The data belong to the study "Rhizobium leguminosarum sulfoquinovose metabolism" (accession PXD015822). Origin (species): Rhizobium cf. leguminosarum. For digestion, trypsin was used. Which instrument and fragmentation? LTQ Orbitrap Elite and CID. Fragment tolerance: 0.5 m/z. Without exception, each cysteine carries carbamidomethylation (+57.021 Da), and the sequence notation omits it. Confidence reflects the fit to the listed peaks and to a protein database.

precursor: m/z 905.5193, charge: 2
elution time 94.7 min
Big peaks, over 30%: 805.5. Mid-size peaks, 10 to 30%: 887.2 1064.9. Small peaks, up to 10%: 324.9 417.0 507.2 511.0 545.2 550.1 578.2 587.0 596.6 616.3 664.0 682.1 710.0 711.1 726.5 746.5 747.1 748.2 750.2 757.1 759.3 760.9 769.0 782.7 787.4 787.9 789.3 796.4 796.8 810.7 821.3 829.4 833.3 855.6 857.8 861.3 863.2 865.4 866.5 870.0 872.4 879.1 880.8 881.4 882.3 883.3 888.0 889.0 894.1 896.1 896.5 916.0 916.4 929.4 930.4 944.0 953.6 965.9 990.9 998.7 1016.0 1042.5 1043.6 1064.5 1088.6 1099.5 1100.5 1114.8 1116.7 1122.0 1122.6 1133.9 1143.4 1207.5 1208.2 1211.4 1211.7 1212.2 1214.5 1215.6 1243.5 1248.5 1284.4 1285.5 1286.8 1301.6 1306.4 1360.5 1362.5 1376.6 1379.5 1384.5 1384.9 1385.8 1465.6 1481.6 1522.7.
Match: SIPQVAN(+0.98)GLGITILSTPK (prob. 0.98)
Elemental formula: C81H140N20O26 | Calculated monoisotopic mass: 1809.0248 Da | Mass error: -0.4 ppm | Matched intensity: 47% | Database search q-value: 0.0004 | From protein: Small ribosomal subunit protein uS8 (rpsH, B5ZYU9) | Position in protein: 93-110 | Measured neutral mass: 1809.024 Da
What each peak is:
545.2 → y5
759.3 → y7
872.4 → y8
929.4 → y9
1042.5 → y10
1099.5 → y11
1214.5 → y12
1285.5 → y13
1384.5 → y14
805.5 → y16^2
881.4 → b9
796.4 → y16-H2O^2
578.2 → b6-H2O
930.4 → y9 M+1
1043.6 → y10 M+1
1100.5 → y11 M+1
1215.6 → y12 M+1